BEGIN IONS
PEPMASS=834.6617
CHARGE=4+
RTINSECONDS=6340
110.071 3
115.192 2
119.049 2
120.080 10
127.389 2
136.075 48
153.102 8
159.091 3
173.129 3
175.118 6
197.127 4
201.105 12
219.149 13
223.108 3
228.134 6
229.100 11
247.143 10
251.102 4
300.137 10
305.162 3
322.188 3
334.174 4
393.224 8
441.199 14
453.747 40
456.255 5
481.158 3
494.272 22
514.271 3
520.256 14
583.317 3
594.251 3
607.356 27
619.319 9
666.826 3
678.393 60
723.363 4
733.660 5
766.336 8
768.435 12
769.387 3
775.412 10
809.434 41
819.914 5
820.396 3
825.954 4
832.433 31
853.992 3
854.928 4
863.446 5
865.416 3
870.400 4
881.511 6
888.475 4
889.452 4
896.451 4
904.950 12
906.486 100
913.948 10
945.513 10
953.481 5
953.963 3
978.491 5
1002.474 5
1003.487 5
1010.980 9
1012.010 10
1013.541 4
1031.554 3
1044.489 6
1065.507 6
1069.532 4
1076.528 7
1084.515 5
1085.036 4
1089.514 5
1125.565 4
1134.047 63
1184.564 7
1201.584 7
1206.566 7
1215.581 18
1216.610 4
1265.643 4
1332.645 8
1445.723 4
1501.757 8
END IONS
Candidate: VFSYDDKFSLSLVHSTPVEDYPMALTAFR
Confidence: 0.99
Lower-ranked matches: none in contention
Formula: C154H227N35O46S | Monoisotopic mass: 3334.6220 Da | Mass error: -1.3 ppm | Source protein: Splicing factor 3b, subunit 3, putative (TGME49_230960, A0A125YIG4) | Protein positions: 945-973 | Organism: Toxoplasma gondii | Neutral mass: 3334.618 Da | Order not fixed by the main ion series: V1-F2, Y4-V13, S15-T16, P17-V18
Annotated peaks: 110.07 (H immonium); 120.08 (F immonium); 136.08 (Y immonium); 175.12 (y1); 197.13 (int(PV)); 201.11 (int(PM-CO)); 219.15 (a2); 223.11 (int(SY-CO)); 229.10 (int(PM)); 247.14 (b2); 251.10 (int(SY)); 300.14 (int(PMA)); 305.16 (y2-NH3); 322.19 (y2); 334.17 (b3); 393.22 (y3); 441.20 (int(PVED)); 453.75 (y8^2+); 481.16 (int(SYDD)); 494.27 (y4); 514.27 (int(PMALT)); 594.25 (b5-H2O); 607.36 (y5); 678.39 (y6); 809.43 (y7); 819.91 (b14^2+); 888.48 (y8-H2O); 889.45 (y8-NH3); 904.95 (b16-H2O^2+); 906.49 (y8); 913.95 (b16^2+); 953.48 (b17-H2O^2+); 953.96 (b17-NH3^2+); 1012.01 (b18^2+); 1076.53 (b19^2+); 1134.05 (b20^2+); 1184.56 (y10); 1206.57 (b21-H2O^2+); 1215.58 (b21^2+); 1501.76 (b13)

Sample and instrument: Species of origin: Toxoplasma gondii ME49. The sample: strain: ME49; extract: in-gel tryptic digest. The peptides result from digestion with trypsin. Data were collected on Orbitrap Eclipse.